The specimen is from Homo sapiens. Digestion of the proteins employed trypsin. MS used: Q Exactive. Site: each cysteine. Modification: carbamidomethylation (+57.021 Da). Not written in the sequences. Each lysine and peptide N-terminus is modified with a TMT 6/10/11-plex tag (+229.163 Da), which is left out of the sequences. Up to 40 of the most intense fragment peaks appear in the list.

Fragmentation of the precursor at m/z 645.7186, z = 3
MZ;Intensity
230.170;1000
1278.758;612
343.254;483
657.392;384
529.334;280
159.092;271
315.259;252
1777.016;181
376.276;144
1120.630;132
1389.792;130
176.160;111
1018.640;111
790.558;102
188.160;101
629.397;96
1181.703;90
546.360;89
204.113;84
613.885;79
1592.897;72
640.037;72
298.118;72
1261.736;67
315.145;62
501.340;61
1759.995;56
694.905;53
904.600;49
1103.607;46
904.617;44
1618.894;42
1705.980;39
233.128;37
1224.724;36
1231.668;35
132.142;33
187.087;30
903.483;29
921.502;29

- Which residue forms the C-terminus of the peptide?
  K (lysine).

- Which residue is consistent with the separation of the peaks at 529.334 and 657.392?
  A gap of 128.058 fits glutamine (Q), residue mass 128.059.

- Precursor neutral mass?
  A neutral mass of 1934.134 Da follows from (m/z − 1.00728) × 3.

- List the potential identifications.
  LWQPYNNGKK
Certainty: 99%

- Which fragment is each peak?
  Imm-W = 159.092; whole tag = 230.170; int(WQ) = 315.145; a1 = 315.259; b1 = 343.254; y1 = 376.276; a2 = 501.340; b2 = 529.334; a3 = 629.397; precursor-NH3+++ = 640.037; b3 = 657.392; y3 = 790.558; int(PYNNGK) = 903.483; y4 = 904.600; y5 = 1018.640; y6 = 1181.703; y7-NH3 = 1261.736; y7 = 1278.758; y8-NH3 = 1389.792; y9 = 1592.897

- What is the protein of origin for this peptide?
  Reelin (RELN, P78509), residues 1926 to 1935.

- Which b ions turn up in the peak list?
  b1, b2 and b3.